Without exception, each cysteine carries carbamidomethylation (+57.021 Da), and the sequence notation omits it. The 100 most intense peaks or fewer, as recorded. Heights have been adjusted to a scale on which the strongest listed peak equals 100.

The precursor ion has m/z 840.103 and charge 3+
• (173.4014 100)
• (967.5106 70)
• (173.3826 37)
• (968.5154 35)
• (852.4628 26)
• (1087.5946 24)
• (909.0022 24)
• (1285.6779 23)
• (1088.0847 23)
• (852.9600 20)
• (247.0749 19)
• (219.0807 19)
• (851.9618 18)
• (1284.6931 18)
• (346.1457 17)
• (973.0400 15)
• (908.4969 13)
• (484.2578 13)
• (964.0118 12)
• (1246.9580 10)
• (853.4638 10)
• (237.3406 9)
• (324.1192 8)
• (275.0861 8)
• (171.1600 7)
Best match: DMVTQQLGTFLGFIPHW[Dioxidation]NIIR
Estimated confidence: 0.35
Fragment matches:
967.5106,y7
484.2578,y7++
1284.6931,y10 +GFI
851.9618,y14++
908.4969,y15++ +L
247.0749,b2 +DM
346.1457,b3 +V
964.0118,y16-NH3++
219.0807,a2
852.4628,y14++ isotope
852.9600,y14++ 2nd isotope
853.4638,y14++ 3rd isotope
909.0022,y15++ isotope
968.5154,y7 isotope

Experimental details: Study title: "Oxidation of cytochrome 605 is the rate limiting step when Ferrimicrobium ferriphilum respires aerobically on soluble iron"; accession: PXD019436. This one is from Ferrimicrobium acidiphilum DSM 19497. Sample conditions: run type: fraction series; strain: DSM 19497; material: cells; fraction: basic reverse phase fraction 10. Protease for the digest: trypsin. Mass spectrometer Orbitrap Fusion, fragmentation HCD.